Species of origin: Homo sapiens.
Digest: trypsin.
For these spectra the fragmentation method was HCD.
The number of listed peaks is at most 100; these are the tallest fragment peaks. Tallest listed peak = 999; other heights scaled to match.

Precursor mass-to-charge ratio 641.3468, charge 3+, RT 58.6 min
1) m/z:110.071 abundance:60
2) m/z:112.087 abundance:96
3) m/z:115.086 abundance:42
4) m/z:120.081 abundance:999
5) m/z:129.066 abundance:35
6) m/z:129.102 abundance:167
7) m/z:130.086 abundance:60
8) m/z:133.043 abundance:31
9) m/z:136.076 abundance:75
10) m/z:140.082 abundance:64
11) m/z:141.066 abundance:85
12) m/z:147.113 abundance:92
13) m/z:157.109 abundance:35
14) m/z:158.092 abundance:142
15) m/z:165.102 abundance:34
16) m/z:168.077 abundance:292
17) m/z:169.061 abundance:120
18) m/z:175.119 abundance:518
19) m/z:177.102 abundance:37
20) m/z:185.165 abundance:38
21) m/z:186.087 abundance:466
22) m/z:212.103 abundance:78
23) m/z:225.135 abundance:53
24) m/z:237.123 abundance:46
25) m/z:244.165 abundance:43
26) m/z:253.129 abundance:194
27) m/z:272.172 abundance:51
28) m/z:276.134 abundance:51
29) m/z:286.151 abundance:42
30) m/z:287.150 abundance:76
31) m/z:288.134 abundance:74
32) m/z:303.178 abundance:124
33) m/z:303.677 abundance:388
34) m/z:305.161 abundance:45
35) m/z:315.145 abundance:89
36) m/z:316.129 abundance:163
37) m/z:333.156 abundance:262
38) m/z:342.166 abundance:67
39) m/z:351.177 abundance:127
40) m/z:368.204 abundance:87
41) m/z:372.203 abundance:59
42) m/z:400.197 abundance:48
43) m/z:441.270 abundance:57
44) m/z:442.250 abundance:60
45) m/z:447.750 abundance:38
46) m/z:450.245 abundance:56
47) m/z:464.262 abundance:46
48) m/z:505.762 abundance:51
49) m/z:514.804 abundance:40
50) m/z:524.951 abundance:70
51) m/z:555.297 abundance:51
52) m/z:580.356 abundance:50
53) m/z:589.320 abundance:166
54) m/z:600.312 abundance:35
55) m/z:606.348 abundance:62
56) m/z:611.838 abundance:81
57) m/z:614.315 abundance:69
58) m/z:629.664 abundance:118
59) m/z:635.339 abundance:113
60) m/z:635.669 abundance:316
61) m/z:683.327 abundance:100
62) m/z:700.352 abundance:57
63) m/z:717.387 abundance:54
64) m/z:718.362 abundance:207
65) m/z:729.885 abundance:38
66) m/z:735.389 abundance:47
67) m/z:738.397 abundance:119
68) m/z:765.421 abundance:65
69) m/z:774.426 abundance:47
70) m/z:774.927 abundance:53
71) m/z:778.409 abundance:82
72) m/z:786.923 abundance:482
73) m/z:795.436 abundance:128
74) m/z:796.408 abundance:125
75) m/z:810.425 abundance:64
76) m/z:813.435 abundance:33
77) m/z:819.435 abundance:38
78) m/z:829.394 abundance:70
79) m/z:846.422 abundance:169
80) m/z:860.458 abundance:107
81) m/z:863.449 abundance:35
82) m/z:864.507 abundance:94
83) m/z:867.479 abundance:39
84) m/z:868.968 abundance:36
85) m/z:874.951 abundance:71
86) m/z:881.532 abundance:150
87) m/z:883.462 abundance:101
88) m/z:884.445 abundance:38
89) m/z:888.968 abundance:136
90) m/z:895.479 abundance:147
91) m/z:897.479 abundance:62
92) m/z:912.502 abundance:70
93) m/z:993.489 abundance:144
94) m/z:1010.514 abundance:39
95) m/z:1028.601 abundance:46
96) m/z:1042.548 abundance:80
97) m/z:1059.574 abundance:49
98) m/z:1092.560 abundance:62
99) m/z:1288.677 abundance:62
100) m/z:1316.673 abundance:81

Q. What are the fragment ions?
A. {"112.087": "imm R-NH3", "120.081": "imm F", "157.109": "y1-H2O", "158.092": "a2", "168.077": "b2-H2O", "169.061": "b2-NH3", "175.119": "y1", "186.087": "b2", "212.103": "internal-PN", "276.134": "internal-FQ", "286.151": "y2-NH3", "303.178": "y2", "303.677": "y4++", "305.161": "a3", "315.145": "b3-H2O", "316.129": "b3-NH3", "333.156": "b3", "342.166": "b6-NH3++", "368.204": "internal-PNR", "441.270": "y3-H2O", "442.250": "y3-NH3", "447.750": "b8-H2O++", "505.762": "y7++", "555.297": "y8++", "580.356": "internal-PNRIV", "589.320": "y4-NH3", "606.348": "y4", "611.838": "y9++", "635.339": "parent-H2O+++", "635.669": "parent-NH3+++", "683.327": "b6-NH3", "700.352": "b6", "718.362": "y5-NH3", "735.389": "y5", "738.397": "y11-NH3++", "786.923": "y12-NH3++", "795.436": "y12++", "796.408": "b7-NH3", "810.425": "b13++", "813.435": "b7", "846.422": "y6-NH3", "860.458": "y13-NH3++", "863.449": "y6", "868.968": "y13++", "888.968": "y14-NH3++", "895.479": "b8-NH3", "897.479": "y14++", "912.502": "b8", "993.489": "y7-NH3", "1010.514": "y7", "1042.548": "b9-NH3", "1059.574": "b9", "1092.560": "y8-NH3", "1288.677": "a11", "1316.673": "b11"}

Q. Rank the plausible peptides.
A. QGFPNRIVFQEFRQR 0.99

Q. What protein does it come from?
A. Myosin-10 (MYH10, P35580), residues 713 to 727; the same sequence is also encoded elsewhere (other genes: 1).

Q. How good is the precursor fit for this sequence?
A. The deviation from the calculated m/z of 641.3430 is +6.0 ppm.

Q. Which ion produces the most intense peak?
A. The annotation at m/z 120.081 is imm F, which stands for the immonium ion of phenylalanine.

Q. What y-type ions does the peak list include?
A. y1, y2, y4, y5, y6, y7, y8, y9, y12, y13 and y14.